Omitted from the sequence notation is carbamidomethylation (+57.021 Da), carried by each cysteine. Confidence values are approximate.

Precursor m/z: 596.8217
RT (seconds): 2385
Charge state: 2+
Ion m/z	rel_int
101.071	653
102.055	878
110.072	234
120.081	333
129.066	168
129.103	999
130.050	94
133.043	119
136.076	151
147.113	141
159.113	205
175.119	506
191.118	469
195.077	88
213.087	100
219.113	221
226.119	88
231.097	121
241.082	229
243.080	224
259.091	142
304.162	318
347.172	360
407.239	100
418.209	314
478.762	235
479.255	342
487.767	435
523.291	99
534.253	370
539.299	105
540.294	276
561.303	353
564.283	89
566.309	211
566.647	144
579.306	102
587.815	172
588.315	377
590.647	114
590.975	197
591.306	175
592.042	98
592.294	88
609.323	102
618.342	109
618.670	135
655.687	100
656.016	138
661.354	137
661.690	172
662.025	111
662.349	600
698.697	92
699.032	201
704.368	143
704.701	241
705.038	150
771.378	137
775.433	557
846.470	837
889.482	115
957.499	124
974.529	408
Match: AFQALKTEER (high)
PTMs: none; Elemental formula: C52H85N15O17; Calculated mass: 1191.6248 Da; Precursor mass error: +3.4 ppm; Order taken from the database: T7-E8
Fragment ions: Q immonium (101.071); E immonium (102.055); F immonium (120.081); y_1 (175.119); a_2 (191.118); internal TE-H2O (213.087); b_2 (219.113); internal TE (231.097); internal EE-H2O (241.082); internal EE (259.091); y_2 (304.162); b_3 (347.172); b_4 (418.209); y_8-H2O²⁺ (478.762); y_8-NH3²⁺ (479.255); y_8²⁺ (487.767); y_4 (534.253); y_9²⁺ (561.303); precursor-H2O²⁺ (587.815); y_5 (662.349); y_6 (775.433); y_7 (846.470); b_8 (889.482); y_8-NH3 (957.499); y_8 (974.529)

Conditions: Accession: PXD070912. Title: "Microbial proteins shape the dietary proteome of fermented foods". Sample details: material: tempeh; extract: SDS lysate, S-Trap tryptic peptides. The enzyme used for digestion was trypsin. The mass spectrometer used was Orbitrap Exploris 480, with HCD as the fragmentation method.